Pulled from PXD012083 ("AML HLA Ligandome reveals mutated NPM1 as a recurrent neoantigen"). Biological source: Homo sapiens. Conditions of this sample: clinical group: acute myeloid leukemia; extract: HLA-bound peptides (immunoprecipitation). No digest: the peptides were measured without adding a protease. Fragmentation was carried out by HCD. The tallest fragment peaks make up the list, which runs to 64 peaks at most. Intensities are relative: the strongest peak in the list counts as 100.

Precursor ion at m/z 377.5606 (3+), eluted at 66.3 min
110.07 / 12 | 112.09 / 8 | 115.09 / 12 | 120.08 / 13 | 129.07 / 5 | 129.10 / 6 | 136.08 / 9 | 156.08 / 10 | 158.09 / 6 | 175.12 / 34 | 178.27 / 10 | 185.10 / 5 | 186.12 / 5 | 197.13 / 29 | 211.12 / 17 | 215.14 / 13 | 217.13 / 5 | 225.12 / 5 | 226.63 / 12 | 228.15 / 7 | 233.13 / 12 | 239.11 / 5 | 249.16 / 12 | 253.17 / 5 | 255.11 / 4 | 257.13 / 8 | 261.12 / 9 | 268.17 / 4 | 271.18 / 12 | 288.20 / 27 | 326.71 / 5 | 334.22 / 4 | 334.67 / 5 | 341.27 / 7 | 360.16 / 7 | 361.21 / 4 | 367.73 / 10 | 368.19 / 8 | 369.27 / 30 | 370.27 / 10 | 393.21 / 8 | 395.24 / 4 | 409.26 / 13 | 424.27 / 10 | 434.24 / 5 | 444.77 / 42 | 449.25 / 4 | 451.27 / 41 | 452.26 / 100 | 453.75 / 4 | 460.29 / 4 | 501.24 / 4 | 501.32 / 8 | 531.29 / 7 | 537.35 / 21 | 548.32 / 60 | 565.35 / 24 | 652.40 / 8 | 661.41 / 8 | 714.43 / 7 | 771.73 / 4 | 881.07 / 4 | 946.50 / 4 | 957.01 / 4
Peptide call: ELARLPYLR, 99%
Formula: C52H87N15O13 | Theoretical neutral mass: 1129.6608 Da | Precursor mass error: -0.7 ppm | Bonds covered: 8 of 8 | Source protein: Serine/threonine-protein kinase PLK1 (PLK1, P53350) | Position in protein: 504-512 | Observed mass: 1129.660 Da | Order not shown by the fragments: none
Explained peaks: {"y1": 175.12, "y2": 288.20, "y3": 451.27, "y4": 548.32, "y5": 661.41, "y6++": 409.26, "y7++": 444.77, "y8++": 501.32, "y1-NH3": 158.09, "y2-NH3": 271.18, "y3-NH3": 434.24, "y4-NH3": 531.29, "b2-H2O": 225.12, "b4-H2O": 452.26, "b4-H2O++": 226.63, "b5-H2O": 565.35, "a2": 215.14, "int(AR)": 228.15, "int(PY-CO)": 233.13, "int(PY)": 261.12, "R-NH3 immonium": 112.09, "Y immonium": 136.08}